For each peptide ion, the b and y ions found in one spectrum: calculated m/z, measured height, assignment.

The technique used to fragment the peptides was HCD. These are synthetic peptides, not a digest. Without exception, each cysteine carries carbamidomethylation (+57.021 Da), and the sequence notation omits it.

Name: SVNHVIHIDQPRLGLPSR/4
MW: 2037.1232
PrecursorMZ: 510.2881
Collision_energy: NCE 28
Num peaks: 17
175.1190 8 y1+
187.1077 25 b2+
380.2158 8 y10+++
394.2141 25 b7++
463.5967 25 y12+++
501.2914 8 y13+++
503.9477 17 b13+++
508.2696 8 b9++
512.3065 33 y9++
529.3093 25 y5+
534.3143 8 y14+++
569.8200 42 y10++
580.0005 25 y15+++
618.0148 100 y16+++
626.3621 33 y11++
694.8915 17 y12++
751.4335 17 y13++

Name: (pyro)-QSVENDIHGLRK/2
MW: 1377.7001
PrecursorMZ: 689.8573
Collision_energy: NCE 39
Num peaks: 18
147.1128 9 y1+
199.0713 7 b2+
298.1397 24 b3+
303.2139 18 y2+
362.2348 10 y6++
416.2980 9 y3+
419.7483 3 y7++
427.1823 16 b4+
473.3195 94 y4+
476.7698 6 y8++
610.3784 100 y5+
616.8046 5 b11++
656.2522 27 b6+
723.4624 49 y6+
838.4894 31 y7+
906.3952 5 b8+
952.5323 32 y8+
1081.5748 18 y9+

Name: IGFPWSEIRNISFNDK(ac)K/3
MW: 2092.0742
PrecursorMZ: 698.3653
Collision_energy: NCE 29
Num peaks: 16
147.1128 4 y1+
171.1128 10 b2+
317.2183 25 y2+
318.1812 7 b3+
432.2453 2 y3+
546.2882 5 y4+
582.3120 1 y9++
638.8541 7 y10++
703.3754 2 y11++
746.8914 38 y12++
780.3887 9 y6+
831.4254 2 b14++
839.9310 31 y13++
888.4574 100 y14++
961.9916 7 y15++
990.5023 29 y16++

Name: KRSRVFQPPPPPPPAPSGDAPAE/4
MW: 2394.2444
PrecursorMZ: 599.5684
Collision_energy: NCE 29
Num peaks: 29
148.0604 34 y1+
219.0975 6 y2+
316.1503 39 y3+
333.8664 22 b8+++
366.2173 100 b9+++
387.1874 1 y4+
398.5682 74 b10+++
430.9192 31 b11+++
451.7696 9 b7++
463.2701 15 b12+++
495.6210 6 b13+++
500.2960 5 b8++
527.9719 1 b14+++
548.8223 4 b9++
551.6509 5 b15+++
597.3488 8 b10++
645.8751 15 b11++
670.3621 8 b19+++
694.0411 2 b20+++
694.4015 22 b12++
742.9279 6 b13++
743.3206 10 y8+
750.0710 3 b22+++
826.9728 98 b15++
911.4105 8 y10+
919.0152 1 b17++
1005.0394 8 b19++
1008.4633 6 y11+
1040.5580 6 b20++

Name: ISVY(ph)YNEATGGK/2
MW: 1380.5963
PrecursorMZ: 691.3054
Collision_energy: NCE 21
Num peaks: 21
147.1128 2 y1+
201.1234 11 b2+
204.1343 2 y2+
261.1557 7 y3+
300.1918 3 b3+
362.2034 7 y4+
433.2405 7 y5+
543.2214 13 b4+
562.2831 4 y6+
591.2474 100 y10++
634.7634 65 y11++
676.3260 12 y7+
706.2848 3 b5+
820.3277 2 b6+
839.3893 21 y8+
949.3703 3 b7+
1020.4074 3 b8+
1082.4191 40 y9+
1121.4551 2 b9+
1181.4874 17 y10+
1268.5195 10 y11+